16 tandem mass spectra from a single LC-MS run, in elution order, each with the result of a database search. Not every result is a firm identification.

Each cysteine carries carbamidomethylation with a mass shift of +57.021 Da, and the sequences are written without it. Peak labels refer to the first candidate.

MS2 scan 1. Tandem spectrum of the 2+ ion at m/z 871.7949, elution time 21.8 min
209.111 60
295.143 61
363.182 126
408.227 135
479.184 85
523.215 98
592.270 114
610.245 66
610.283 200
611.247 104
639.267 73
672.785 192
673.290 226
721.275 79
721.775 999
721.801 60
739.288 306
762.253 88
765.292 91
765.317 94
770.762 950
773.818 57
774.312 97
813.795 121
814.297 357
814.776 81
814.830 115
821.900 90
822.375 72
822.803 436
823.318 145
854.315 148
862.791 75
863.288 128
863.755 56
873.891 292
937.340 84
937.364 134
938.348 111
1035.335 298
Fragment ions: {"y_3+": 363.182, "y_4+": 523.215, "y_5+": 610.245, "b_6-H3PO4+": 610.283, "y_6-H2O+": 721.275, "y_12-H3PO4++": 721.775, "y_6+": 739.288, "y_12-NH3++": 762.253, "y_13-H3PO4++": 765.292, "y_12++": 770.762, "p-H3PO4++": 822.803, "y_7+": 854.315, "p-H2O++": 862.791, "p-H2O++ iso1": 863.288, "y_8+": 1035.335}
Plausible peptides:
1. DSPQS(+79.97)LT(+79.97)DESCSEK, 0.98
Modified residues: phosphorylation on S5 and phosphorylation on T7
Calculated monoisotopic mass: 1741.5791 Da
Bonds covered: 7 of 13

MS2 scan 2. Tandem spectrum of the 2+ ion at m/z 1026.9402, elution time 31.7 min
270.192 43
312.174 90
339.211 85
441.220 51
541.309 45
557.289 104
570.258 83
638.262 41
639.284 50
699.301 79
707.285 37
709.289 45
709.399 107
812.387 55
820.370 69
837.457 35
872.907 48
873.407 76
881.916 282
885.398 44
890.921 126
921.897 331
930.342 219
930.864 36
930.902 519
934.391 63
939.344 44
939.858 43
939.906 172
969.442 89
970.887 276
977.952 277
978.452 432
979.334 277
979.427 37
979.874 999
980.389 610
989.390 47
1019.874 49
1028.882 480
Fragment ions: {"y_5-H3PO4+": 541.309, "y_5+": 639.284, "b_13-NH3++": 699.301, "y_7-H3PO4+": 709.399, "y_9-H3PO4+": 837.457, "b_17-H2O++": 930.864, "p-H3PO4++": 977.952, "p-H3PO4++ iso1": 978.452}
Plausible peptides:
1. MNYMQNHQAGAPAPSLS(+79.97)R, 0.30
2. MNYMQNHQAGAPAPS(+79.97)LSR, 0.25
Positional isomers that this scan does not fully resolve.

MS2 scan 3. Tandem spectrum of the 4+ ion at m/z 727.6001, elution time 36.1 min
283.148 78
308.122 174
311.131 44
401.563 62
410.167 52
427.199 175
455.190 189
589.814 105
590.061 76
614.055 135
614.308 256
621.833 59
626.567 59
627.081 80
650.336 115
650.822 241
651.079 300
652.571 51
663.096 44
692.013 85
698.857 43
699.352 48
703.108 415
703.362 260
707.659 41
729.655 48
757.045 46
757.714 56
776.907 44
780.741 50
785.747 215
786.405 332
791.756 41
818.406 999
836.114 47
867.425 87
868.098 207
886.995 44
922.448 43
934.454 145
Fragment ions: {"b_3+": 308.122, "a_4+": 427.199, "b_4+": 455.190, "y_10++": 621.833, "y_11++": 650.336, "y_23++++": 650.822, "y_23++++ iso1": 651.079, "p-H3PO4++++": 703.108, "p-H3PO4++++ iso1": 703.362, "y_20+++": 757.045, "y_22+++": 818.406, "y_23+++": 867.425, "y_16++": 934.454}
Plausible peptides:
1. SGYFPSSSVKPCPVDGRPPISRPPS(+79.97)R, 0.30
2. SGYFPSSSVKPCPVDGRPPIS(+79.97)RPPSR, 0.25
Positional isomers that this scan does not fully resolve.

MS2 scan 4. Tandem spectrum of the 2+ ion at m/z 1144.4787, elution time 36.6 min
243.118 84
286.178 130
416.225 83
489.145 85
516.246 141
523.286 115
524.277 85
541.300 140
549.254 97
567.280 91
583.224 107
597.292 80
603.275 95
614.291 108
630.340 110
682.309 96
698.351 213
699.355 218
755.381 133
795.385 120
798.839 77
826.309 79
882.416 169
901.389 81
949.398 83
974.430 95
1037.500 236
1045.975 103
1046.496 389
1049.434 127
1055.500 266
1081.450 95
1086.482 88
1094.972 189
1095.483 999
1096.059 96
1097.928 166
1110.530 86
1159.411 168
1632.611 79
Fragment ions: {"b_5+": 516.246, "y_4+": 567.280, "y_5+": 682.309, "b_7-H3PO4+": 698.351, "b_8-H3PO4+": 755.381, "y_6+": 795.385, "y_7+": 882.416, "p-H3PO4++": 1095.483, "y_9+": 1110.530}
Plausible peptides:
1. RTGSNIS(+79.97)GASS(+79.97)DISLDEQYK, 0.40
2. RTGSNIS(+79.97)GAS(+79.97)SDISLDEQYK, 0.35
3. RTGSNISGAS(+79.97)S(+79.97)DISLDEQYK, 0.05
Positional isomers that this scan does not fully resolve.

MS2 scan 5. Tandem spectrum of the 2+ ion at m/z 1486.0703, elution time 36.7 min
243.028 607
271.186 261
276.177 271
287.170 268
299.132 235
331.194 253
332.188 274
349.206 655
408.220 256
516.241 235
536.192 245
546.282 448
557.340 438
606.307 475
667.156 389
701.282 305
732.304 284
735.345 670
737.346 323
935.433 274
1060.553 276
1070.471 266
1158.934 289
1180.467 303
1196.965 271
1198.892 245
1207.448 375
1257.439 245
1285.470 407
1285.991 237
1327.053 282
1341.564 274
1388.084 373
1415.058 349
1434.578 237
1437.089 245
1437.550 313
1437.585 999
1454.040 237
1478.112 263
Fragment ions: {"y_3-H2O+": 331.194, "y_3+": 349.206, "b_5+": 557.340, "y_5+": 606.307, "y_6+": 735.345, "y_8+": 935.433, "y_20-H2O++": 1198.892}
Plausible peptides:
1. ALFKPPEDSQDDES(+79.97)DS(+79.97)DAEEEQTTK, 0.50
2. ALFKPPEDS(+79.97)QDDES(+79.97)DSDAEEEQTTK, 0.20
3. ALFKPPEDS(+79.97)QDDESDS(+79.97)DAEEEQTTK, 0.15
Positional isomers that this scan does not fully resolve.

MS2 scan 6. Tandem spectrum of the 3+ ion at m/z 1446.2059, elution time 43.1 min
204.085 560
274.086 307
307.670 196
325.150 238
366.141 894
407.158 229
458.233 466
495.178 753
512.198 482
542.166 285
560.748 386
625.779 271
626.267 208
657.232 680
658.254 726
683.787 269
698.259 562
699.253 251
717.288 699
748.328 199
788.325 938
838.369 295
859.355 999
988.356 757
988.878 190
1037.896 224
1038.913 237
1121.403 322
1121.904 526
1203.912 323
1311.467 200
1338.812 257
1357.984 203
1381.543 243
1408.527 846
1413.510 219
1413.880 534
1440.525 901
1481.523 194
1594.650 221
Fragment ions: {"y_5++": 307.670, "b_3+": 325.150, "y_4+": 458.233, "y_9++": 560.748, "b_6+": 717.288, "b_7+": 788.325, "b_8+": 859.355, "y_16++": 988.356, "y_17++": 1037.896, "y_18++": 1121.403, "y_18++ iso1": 1121.904, "p-NH3+++": 1440.525}
Plausible peptides:
1. (-17.03)-QVNYNDAAQEDQDNQSEYS(+79.97)VGS(+79.97)EEEDEDFDERPEGR, 0.60
2. (-17.03)-QVNYNDAAQEDQDNQS(+79.97)EYSVGS(+79.97)EEEDEDFDERPEGR, 0.20
3. (-17.03)-QVNYNDAAQEDQDNQSEY(+79.97)SVGS(+79.97)EEEDEDFDERPEGR, 0.05
Positional isomers that this scan does not fully resolve.

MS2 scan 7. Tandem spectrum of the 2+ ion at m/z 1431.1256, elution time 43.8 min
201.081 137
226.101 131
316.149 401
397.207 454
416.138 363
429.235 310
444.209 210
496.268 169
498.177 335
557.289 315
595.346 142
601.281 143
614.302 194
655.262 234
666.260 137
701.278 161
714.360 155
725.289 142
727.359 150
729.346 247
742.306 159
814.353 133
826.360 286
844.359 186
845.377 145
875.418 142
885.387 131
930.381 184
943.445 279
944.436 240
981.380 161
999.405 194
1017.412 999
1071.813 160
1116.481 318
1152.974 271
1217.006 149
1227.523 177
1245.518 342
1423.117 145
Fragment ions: {"b_3+": 316.149, "int(QGDD)": 416.138, "b_4+": 429.235, "b_5+": 557.289, "b_6+": 614.302, "y_5+": 655.262, "y_6-NH3+": 725.289, "b_7+": 729.346, "y_6+": 742.306, "b_8-H2O+": 826.360, "b_8+": 844.359, "y_17-H3PO4++": 875.418, "y_8+": 930.381, "b_9+": 943.445, "y_9-H2O+": 999.405, "y_9+": 1017.412, "y_10+": 1116.481, "y_22++": 1152.974, "y_23++": 1217.006, "y_11-H2O+": 1227.523, "y_11+": 1245.518}
Plausible peptides:
1. TDVIQGDDVADATSEVEVSSTSETT(+79.97)PK, 0.65
2. TDVIQGDDVADATSEVEVSSTSET(+79.97)TPK, 0.20
3. TDVIQGDDVADATSEVEVSSTS(+79.97)ETTPK, 0.10
Positional isomers that this scan does not fully resolve.

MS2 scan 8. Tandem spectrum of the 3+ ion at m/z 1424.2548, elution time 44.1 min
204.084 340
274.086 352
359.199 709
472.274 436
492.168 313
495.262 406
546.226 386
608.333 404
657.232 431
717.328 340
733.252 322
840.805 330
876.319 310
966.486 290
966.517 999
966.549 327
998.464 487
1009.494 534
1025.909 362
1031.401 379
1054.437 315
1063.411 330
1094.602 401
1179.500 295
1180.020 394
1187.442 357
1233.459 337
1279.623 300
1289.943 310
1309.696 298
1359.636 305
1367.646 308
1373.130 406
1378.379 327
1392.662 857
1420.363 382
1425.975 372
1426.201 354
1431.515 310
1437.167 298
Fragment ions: {"y_3+": 359.199, "y_4+": 472.274, "y_9+": 966.517, "y_19++": 998.464, "y_10+": 1094.602}
Plausible peptides:
1. APTPVSAS(+79.97)SEVS(+79.97)PESQEDSETPAEEDSGSEQPPNSVLPDK, 0.10
2. APT(+79.97)PVSASSEVS(+79.97)PESQEDSETPAEEDSGSEQPPNSVLPDK, 0.05
3. APTPVSASS(+79.97)EVS(+79.97)PESQEDSETPAEEDSGSEQPPNSVLPDK, 0.05
4. APTPVS(+79.97)ASSEVS(+79.97)PESQEDSETPAEEDSGSEQPPNSVLPDK, 0.05
Positional isomers that this scan does not fully resolve.

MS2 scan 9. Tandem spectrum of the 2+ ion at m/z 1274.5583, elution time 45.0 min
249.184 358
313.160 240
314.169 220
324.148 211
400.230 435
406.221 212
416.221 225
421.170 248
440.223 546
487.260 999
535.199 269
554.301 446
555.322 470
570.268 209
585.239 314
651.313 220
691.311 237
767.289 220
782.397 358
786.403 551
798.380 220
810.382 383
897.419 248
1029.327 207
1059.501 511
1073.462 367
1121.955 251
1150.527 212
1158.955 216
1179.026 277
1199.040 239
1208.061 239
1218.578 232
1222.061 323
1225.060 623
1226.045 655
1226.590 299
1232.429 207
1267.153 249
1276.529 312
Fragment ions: {"y_3+": 400.230, "y_4+": 487.260, "y_7+": 786.403, "y_10+": 1059.501}
Plausible peptides:
1. ATLSSTSGLDLM(+15.99)S(+79.97)ESGEGEISPQR, 0.35
2. ATLSS(+79.97)TSGLDLM(+15.99)SESGEGEISPQR, 0.05
3. ATLS(+79.97)STSGLDLM(+15.99)SESGEGEISPQR, 0.05
Positional isomers that this scan does not fully resolve.

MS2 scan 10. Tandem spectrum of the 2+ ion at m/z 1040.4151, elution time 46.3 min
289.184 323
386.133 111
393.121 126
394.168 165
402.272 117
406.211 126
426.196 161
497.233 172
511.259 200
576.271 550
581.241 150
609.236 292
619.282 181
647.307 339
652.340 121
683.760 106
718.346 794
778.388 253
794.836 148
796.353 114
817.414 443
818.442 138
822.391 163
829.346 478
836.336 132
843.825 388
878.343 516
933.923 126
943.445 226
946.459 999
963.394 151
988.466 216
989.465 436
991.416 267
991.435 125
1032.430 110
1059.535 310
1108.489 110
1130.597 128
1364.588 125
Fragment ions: {"y_3+": 289.184, "b_3+": 394.168, "y_4+": 402.272, "b_5+": 619.282, "b_6-H3PO4+": 652.340, "y_15-H3PO4++": 794.836, "y_15++": 843.825, "y_16-H3PO4++": 878.343, "p-H3PO4++": 991.435}
Plausible peptides:
1. LLS(+79.97)PQMSGEEEDS(+79.97)DLAAK, 0.80
2. LLS(+79.97)PQMS(+79.97)GEEEDSDLAAK, 0.05
Positional isomers that this scan does not fully resolve.

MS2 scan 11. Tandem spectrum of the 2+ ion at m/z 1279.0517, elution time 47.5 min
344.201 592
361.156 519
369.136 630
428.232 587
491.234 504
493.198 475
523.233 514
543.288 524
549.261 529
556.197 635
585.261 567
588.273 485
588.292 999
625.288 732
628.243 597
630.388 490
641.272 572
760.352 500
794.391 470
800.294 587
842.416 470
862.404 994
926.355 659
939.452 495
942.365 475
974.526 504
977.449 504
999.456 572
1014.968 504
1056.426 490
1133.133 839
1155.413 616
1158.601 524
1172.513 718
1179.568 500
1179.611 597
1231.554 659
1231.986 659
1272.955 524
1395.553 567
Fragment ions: {"b_3+": 361.156, "y_8+": 842.416, "y_9+": 939.452, "y_22++": 1172.513, "b_12-CH4SO+": 1231.554}
Plausible peptides:
1. NVM(+15.99)SAFGLTDDQVS(+79.97)GPPSAPAEDR, 0.55

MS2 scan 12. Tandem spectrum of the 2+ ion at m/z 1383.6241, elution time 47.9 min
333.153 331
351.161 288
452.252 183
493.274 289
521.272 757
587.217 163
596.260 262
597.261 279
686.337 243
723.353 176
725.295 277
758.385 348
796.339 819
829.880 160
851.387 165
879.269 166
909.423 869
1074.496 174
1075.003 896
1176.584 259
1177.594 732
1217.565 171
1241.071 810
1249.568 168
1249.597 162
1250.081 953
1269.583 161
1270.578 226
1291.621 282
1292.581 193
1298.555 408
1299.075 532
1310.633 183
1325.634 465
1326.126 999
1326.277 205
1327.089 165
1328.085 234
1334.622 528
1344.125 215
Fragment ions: {"b_5+": 452.252, "b_6-H3PO4+": 521.272, "y_4+": 596.260, "y_5+": 725.295, "y_6+": 796.339, "y_7+": 909.423, "y_19++": 1074.496, "y_10+": 1176.584, "b_13-H3PO4+": 1249.597, "y_23++": 1298.555, "y_24++": 1327.089, "p-H3PO4++": 1334.622}
Plausible peptides:
1. IGPPSS(+79.97)PSATDKEENPAVLAENCFR, 0.80

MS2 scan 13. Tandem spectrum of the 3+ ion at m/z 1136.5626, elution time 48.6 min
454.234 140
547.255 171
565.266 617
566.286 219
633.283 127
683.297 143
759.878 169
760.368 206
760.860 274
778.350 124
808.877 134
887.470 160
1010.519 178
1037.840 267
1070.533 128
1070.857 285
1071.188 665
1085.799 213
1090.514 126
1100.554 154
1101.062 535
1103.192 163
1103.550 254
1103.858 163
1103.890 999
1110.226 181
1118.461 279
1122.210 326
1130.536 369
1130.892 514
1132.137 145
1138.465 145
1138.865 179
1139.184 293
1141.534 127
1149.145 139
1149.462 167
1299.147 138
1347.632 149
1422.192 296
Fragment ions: {"b_5-H2O+": 547.255, "b_5+": 565.266, "y_5+": 683.297, "b_8+": 887.470, "y_19++": 1100.554, "p-H3PO4+++": 1103.890, "p-H2O+++": 1130.536, "b_24++": 1299.147, "y_25++": 1422.192}
Plausible peptides:
1. TPTHQPPKPGS(+79.97)PGRPACPLSNLLLQSYEER, 0.55

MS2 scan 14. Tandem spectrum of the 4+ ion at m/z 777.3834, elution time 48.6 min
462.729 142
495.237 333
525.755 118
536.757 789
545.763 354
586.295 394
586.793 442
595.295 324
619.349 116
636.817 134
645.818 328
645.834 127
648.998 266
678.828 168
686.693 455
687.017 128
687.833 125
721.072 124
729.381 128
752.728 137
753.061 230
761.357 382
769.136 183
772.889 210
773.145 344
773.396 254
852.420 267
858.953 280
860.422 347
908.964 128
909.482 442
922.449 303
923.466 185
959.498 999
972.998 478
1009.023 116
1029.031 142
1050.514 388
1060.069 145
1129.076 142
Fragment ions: {"b_9++": 495.237, "y_9++": 525.755, "b_10-H2O++": 536.757, "b_10++": 545.763, "b_11-H2O++": 586.295, "b_11-H2O++ iso1": 586.793, "b_11++": 595.295, "b_12-H2O++": 636.817, "b_12++": 645.818, "b_13-NH3++": 687.833, "b_21+++": 752.728, "b_21+++ iso1": 753.061, "b_7+": 761.357, "p-H2O++++": 772.889, "p-NH3++++": 773.145, "p-NH3++++ iso1": 773.396, "b_8+": 860.422, "y_16++": 908.964, "y_8+": 922.449, "y_17++": 959.498, "y_18++": 1009.023, "b_19++": 1029.031, "y_9+": 1050.514}
Plausible peptides:
1. TS(+79.97)PKPAVVETVTTAKPQQIQALM(+15.99)DEVTK, 0.80
2. T(+79.97)SPKPAVVETVTTAKPQQIQALM(+15.99)DEVTK, 0.10
Positional isomers that this scan does not fully resolve.

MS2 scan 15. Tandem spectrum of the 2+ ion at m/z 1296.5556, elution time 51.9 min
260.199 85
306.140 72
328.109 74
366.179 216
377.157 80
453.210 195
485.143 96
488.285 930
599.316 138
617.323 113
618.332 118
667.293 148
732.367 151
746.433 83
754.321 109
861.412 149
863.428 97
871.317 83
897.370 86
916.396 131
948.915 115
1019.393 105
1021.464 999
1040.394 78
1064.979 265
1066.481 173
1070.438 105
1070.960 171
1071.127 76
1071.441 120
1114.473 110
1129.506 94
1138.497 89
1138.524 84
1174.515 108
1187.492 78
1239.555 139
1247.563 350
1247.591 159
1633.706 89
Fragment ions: {"y_2+": 260.199, "int(AFS)": 306.140, "b_3+": 366.179, "b_4+": 453.210, "y_4+": 488.285, "y_5-H2O+": 599.316, "y_5+": 617.323, "b_7-H3PO4+": 732.367, "b_8-H3PO4+": 861.412, "y_15-H3PO4++": 916.396, "y_17-H3PO4++": 1021.464, "y_18-H3PO4++": 1064.979, "y_17++": 1070.438, "y_19-H3PO4++": 1138.524, "b_20-H3PO4++": 1174.515, "y_19++": 1187.492, "p-H3PO4++": 1247.563, "y_13+": 1633.706}
Plausible peptides:
1. FAFSPLS(+79.97)EEEEEDEQKEPMLK, 0.99
Modified residues: phosphorylation on S7
Calculated monoisotopic mass: 2591.1026 Da
Bonds covered: 7 of 20

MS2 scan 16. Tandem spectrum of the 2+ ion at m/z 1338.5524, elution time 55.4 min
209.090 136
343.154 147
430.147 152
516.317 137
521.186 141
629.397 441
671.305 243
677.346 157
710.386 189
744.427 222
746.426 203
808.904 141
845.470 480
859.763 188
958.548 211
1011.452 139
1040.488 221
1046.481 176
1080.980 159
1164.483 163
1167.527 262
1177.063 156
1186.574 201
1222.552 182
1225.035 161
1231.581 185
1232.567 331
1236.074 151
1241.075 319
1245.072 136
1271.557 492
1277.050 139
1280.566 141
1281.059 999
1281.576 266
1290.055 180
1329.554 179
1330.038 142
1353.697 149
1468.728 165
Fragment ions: {"b_2-H2O+": 209.090, "y_4+": 516.317, "y_5+": 629.397, "y_11++": 677.346, "y_6+": 744.427, "y_7+": 845.470, "y_8+": 958.548, "y_16++": 1011.452, "y_21-H3PO4++": 1225.035, "p-H2O++": 1329.554, "p-NH3++": 1330.038, "y_11+": 1353.697, "y_12+": 1468.728}
Plausible peptides:
1. EPSSSS(+79.97)LCS(+79.97)IDEEHLTDIEIVR, 0.15
2. EPS(+79.97)SSSLCS(+79.97)IDEEHLTDIEIVR, 0.15
3. EPSS(+79.97)SSLCS(+79.97)IDEEHLTDIEIVR, 0.10
4. EPSSS(+79.97)SLCS(+79.97)IDEEHLTDIEIVR, 0.10
Positional isomers that this scan does not fully resolve.

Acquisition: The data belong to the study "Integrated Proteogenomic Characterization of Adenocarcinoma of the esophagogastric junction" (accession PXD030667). This one is from Homo sapiens. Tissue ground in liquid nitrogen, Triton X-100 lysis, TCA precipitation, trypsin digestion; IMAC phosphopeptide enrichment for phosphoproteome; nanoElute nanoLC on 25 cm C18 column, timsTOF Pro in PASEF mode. Protease for the digest: trypsin.